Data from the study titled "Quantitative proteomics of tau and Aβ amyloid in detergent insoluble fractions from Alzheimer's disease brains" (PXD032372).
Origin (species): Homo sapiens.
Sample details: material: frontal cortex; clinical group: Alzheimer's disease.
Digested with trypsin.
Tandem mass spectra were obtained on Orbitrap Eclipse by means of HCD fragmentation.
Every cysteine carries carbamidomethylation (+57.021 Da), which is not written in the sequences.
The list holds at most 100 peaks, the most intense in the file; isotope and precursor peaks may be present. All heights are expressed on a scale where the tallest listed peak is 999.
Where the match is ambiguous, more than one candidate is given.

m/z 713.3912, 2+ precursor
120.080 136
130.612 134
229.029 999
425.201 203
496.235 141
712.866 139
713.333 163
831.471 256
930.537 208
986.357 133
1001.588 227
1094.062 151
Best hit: [Gln->pyro-Glu]-QVDVAVEMIAVLR
Match confidence: 0.90
Theoretical neutral mass: 1424.7697 Da; Error: -1.3 ppm; Backbone bonds with an ion: 3 of 12; Protein's organism: Homo sapiens; Observed mass: 1424.768 Da; Order taken from the database: Q1-V4, E7-R13
What each peak is:
y7	831.471
y9	1001.588
y8	930.537
b4	425.201
b5	496.235